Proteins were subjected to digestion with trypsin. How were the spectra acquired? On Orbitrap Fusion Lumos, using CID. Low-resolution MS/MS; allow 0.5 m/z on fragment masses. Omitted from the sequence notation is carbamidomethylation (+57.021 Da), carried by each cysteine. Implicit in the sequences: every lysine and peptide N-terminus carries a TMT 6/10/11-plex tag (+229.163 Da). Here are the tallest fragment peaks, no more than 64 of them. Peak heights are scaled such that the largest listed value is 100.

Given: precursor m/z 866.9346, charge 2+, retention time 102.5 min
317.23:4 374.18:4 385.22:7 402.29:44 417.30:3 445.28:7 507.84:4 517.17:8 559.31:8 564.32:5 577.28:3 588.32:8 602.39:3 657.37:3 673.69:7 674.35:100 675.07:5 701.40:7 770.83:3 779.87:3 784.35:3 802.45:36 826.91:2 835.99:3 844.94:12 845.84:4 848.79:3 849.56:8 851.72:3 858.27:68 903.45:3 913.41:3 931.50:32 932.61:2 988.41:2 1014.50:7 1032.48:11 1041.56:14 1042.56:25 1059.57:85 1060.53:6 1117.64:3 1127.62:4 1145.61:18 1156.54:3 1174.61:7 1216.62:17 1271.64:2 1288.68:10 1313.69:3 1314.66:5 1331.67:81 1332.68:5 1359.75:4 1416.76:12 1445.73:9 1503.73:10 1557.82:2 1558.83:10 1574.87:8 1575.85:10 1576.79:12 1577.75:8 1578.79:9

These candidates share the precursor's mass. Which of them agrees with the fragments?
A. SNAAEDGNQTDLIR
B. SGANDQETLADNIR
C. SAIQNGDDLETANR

B fits best. The b and y ions that match come to 6 for A, 22 for B and 4 for C.

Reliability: very strong
Assignments: 317.23: b1; 374.18: b2; 385.22: y3-NH3; 402.29: y3; 417.30: a3; 445.28: b3; 517.17: y4; 559.31: b4; 588.32: y5; 657.37: b5-NH3; 674.35: b5; 701.40: y6; 802.45: y7 or b6; 858.27: precursor-H2O^2; 903.45: a7; 931.50: y8; 932.61: y8 13C; 1014.50: b8-H2O; 1032.48: b8; 1041.56: y9-H2O; 1042.56: y9-NH3; 1059.57: y9; 1060.53: y9 13C; 1117.64: a9; 1127.62: b9-H2O; 1145.61: b9; 1156.54: y10-H2O; 1174.61: y10; 1216.62: b10; 1271.64: y11-NH3; 1288.68: y11; 1313.69: b11-H2O; 1314.66: b11-NH3; 1331.67: b11; 1332.68: b11 13C; 1359.75: y12; 1416.76: y13; 1445.73: b12; 1558.83: b13